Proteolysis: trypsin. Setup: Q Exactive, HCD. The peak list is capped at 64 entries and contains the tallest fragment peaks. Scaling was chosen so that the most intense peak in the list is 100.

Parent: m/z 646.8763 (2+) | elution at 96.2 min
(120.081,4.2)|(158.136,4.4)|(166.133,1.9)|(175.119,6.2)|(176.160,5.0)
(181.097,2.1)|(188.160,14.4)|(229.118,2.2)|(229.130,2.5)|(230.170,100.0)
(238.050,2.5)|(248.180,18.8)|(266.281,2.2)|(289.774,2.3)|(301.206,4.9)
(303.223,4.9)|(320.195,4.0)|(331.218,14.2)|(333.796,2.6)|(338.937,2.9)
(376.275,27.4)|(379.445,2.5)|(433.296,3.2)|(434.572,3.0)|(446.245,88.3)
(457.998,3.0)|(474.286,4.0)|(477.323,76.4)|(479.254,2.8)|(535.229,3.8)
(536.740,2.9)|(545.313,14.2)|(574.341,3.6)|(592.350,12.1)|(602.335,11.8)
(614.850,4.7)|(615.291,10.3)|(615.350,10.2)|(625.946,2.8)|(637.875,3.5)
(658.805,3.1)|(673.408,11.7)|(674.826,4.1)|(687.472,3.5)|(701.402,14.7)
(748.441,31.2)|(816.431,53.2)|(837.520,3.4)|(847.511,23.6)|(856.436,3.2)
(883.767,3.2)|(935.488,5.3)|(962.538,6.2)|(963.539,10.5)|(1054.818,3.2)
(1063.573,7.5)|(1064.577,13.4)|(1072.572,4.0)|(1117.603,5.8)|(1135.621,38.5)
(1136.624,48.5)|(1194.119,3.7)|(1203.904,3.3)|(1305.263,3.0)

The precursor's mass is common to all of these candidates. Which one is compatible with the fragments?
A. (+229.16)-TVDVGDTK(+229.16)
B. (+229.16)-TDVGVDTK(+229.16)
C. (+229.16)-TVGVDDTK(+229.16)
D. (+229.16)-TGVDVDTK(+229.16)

Final answer: B, (+229.16)-TDVGVDTK(+229.16). b and y ion matches: 9 for A, 12 for B, 7 for C and 8 for D.

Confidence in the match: very high, 99%
Ion assignments:
230.170	cleaved tag
446.245	b2
477.323	y2
816.431	b6
748.441	y5
376.275	y1
847.511	y6
701.402	b5
545.313	b3
331.218	b1
592.350	y3
602.335	b4
673.408	y4-H2O
962.538	y7
303.223	a1
574.341	y3-H2O
637.875	precursor-H2O(2+)